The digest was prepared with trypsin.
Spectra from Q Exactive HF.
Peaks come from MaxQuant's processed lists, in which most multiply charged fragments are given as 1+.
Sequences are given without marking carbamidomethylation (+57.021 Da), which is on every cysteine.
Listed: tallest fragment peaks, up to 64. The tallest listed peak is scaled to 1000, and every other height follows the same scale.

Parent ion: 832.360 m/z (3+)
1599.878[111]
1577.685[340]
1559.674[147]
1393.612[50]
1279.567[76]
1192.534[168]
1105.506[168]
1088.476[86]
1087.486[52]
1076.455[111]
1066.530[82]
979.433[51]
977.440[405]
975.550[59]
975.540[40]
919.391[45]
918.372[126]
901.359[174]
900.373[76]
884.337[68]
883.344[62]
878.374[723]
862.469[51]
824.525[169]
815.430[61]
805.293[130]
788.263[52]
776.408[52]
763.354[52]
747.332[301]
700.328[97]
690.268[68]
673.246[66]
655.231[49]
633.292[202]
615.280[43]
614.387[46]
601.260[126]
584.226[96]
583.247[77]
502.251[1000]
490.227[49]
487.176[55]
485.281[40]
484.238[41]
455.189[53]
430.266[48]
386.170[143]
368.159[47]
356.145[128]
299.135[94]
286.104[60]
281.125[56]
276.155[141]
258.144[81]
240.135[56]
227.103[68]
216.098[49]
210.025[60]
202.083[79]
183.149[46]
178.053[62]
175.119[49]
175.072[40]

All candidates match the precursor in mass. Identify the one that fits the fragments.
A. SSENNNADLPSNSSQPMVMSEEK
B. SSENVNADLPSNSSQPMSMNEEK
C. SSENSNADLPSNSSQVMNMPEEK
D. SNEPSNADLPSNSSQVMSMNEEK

Choice C, SSENSNADLPSNSSQVMNMPEEK.

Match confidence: 99%
Interpreted peaks: 276.155 is y2, 502.251 is y4, 633.292 is y5, 747.332 is y6, 878.374 is y7, 977.440 is y8, 1105.506 is y9, 1192.534 is y10, 1279.567 is y11, 1393.612 is y12, 1577.685 is y14, 175.072 is b2, 690.268 is b7, 805.293 is b8, 918.372 is b9, 258.144 is y2-H2O, 484.238 is y4-H2O, 615.280 is y5-H2O, 1087.486 is y9-H2O, 1088.476 is y9-NH3, 1559.674 is y14-H2O, 286.104 is b3-H2O, 487.176 is b5-H2O, 673.246 is b7-NH3, 788.263 is b8-NH3, 900.373 is b9-H2O, 901.359 is b9-NH3, 202.083 is internal NS, 216.098 is internal SQ, 227.103 is internal PE, 281.125 is internal PSN-H2O, 299.135 is internal PSN, 356.145 is internal PEE, 601.260 is internal PSNSSQ